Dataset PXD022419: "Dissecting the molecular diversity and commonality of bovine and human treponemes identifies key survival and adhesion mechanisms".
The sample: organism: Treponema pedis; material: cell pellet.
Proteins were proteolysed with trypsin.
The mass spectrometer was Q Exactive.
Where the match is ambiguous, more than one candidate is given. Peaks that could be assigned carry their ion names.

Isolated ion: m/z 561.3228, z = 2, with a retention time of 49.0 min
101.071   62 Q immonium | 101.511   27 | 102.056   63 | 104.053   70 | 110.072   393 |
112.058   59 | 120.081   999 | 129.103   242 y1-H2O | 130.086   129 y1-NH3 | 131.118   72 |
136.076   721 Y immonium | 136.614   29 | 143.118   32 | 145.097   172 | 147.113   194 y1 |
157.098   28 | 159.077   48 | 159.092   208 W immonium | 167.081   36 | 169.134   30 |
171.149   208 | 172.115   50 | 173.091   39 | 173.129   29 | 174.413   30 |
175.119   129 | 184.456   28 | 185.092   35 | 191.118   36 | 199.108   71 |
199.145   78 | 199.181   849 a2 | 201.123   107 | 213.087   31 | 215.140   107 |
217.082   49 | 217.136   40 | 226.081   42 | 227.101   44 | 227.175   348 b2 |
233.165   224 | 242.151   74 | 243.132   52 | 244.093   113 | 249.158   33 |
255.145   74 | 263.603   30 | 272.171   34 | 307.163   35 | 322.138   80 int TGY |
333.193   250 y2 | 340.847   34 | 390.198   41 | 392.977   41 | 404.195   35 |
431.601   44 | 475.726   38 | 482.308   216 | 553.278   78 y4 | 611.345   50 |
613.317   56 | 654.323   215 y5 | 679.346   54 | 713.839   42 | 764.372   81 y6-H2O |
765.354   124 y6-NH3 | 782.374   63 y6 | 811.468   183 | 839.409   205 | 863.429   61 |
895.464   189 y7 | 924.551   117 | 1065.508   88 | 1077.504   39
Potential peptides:
#1 LLIQTGYWK [confident, 99%]
Modifications: none
Elemental formula: C55H84N12O13
Theoretical neutral mass: 1120.6281 Da
Error: +2.6 ppm
Matched intensity: 42%
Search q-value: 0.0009